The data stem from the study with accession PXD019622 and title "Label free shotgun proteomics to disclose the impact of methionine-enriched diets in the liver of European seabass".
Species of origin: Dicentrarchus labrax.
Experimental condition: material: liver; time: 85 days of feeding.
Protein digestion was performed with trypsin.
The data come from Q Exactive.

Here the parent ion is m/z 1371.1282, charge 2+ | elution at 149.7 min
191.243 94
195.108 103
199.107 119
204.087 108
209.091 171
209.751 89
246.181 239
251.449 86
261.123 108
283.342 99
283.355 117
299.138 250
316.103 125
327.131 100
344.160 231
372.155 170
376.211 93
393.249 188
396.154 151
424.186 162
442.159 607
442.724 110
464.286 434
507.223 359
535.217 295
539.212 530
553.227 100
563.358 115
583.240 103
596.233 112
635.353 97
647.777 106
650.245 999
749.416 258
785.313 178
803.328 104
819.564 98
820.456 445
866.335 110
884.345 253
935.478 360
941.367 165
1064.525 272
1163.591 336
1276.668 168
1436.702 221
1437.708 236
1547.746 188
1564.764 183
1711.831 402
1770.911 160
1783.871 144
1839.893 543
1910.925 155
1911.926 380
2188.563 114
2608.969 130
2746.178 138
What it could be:
- EPYYDYAGAFQC(cam)LVEDAGEVAFVK	high
Modified residues: carbamidomethylation on C12 | Molecular formula: C126H177N27O40S | Calculated mass: 2740.2367 Da | Share of listed intensity explained: 70% | Bonds covered: 16 of 23 | Neutral mass: 2740.242 Da | Order not shown by the fragments: E1-Y4, D5-Y6, G8-A9, G18-E19, V23-K24
Ion assignments:
- y2 +VK, 246.181
- y3 +F, 393.249
- y4 +A, 464.286
- y5 +V, 563.358
- y7 +GE, 749.416
- y8 +A, 820.456
- y9 +D, 935.478
- y10 +E, 1064.525
- y11 +V, 1163.591
- y12 +L, 1276.668
- y13 +C(cam), 1436.702
- y14 +Q, 1564.764
- y15 +F, 1711.831
- y17 +GA, 1839.893
- y18 +A, 1910.925
- b4, 553.227
- y14-NH3, 1547.746
- b2-H2O, 209.091
- b3-H2O, 372.155
- b4-H2O, 535.217
- b5-H2O, 650.245
- b7-H2O, 884.345
- b8-H2O, 941.367
- a2, 199.107
- internal PY, 261.123
- internal YY-CO, 299.138
- internal YY, 327.131
- internal PYY, 424.186
- internal YYD, 442.159
- internal PYYD, 539.212
- y13 M+1, 1437.708